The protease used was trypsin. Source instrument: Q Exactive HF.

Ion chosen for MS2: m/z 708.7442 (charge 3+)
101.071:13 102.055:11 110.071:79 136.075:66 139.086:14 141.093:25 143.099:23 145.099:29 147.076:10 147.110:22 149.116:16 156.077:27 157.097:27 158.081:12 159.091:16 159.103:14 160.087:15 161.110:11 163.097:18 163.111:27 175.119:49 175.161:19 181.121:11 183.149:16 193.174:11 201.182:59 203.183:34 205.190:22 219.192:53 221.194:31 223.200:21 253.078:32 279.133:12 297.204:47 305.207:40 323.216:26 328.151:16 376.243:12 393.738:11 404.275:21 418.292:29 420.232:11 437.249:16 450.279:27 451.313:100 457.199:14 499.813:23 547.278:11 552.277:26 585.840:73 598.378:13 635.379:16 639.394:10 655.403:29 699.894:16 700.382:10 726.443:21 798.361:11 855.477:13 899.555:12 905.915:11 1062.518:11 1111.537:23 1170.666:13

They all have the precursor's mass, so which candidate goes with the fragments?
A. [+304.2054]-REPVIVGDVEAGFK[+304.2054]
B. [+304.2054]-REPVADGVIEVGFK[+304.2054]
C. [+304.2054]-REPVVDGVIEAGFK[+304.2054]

Answer: A
Number of matched b and y ions: 13 for A, 4 for B and 8 for C.

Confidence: very strong
Fragment ions: y1 at 451.31; y2 at 598.38; y3 at 655.40; y4 at 726.44; y5 at 855.48; b4^2+ at 393.74; b5 at 899.56; b5^2+ at 450.28; b6^2+ at 499.81; b8 at 1170.67; b8^2+ at 585.84; b9^2+ at 635.38; b10^2+ at 699.89; Imm-E at 102.06; cleaved tag at 305.21